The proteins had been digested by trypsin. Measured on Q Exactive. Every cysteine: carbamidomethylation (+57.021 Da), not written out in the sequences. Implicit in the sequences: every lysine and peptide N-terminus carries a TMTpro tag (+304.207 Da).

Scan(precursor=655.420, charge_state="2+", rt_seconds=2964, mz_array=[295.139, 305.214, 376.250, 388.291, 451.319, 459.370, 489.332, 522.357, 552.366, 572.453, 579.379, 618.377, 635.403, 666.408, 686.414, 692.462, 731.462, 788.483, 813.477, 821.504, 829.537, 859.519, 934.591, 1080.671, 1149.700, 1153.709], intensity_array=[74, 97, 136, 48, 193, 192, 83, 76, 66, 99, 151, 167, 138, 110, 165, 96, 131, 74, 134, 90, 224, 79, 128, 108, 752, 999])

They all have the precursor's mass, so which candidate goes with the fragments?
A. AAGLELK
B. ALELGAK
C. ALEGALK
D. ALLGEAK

B, which is ALELGAK.

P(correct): 85%
Alternative assignments: ALEIGAK [15%]
Interpreted peaks (top candidate): y1 = 451.319; y2 = 522.357; y3 = 579.379; y4 = 692.462; y5 = 821.504; y6 = 934.591; b1 = 376.250; b2 = 489.332; b3 = 618.377; b4 = 731.462; b5 = 788.483; b6 = 859.519; whole tag = 305.214